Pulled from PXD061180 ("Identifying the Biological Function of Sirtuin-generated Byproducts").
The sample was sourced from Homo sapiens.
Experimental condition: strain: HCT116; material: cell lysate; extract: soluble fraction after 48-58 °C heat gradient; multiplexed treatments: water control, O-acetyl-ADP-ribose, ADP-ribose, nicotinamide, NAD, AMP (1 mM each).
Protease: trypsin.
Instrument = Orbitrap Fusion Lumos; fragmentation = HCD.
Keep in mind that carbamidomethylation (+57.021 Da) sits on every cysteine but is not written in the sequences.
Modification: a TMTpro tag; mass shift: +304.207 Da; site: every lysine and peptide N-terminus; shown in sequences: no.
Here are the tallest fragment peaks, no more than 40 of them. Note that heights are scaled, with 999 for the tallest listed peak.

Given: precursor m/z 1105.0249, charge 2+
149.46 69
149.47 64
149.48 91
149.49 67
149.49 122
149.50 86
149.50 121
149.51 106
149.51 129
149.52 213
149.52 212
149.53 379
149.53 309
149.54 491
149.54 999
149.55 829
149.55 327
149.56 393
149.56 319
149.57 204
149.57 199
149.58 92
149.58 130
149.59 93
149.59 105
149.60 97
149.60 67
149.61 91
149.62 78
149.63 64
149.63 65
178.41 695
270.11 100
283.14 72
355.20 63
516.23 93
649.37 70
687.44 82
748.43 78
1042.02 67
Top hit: CIAVGESDGSIWNPDGID (possible)
Precursor neutral mass: 2208.035 Da
Ion assignments: y5 516.23 | b3 649.37 | b4 748.43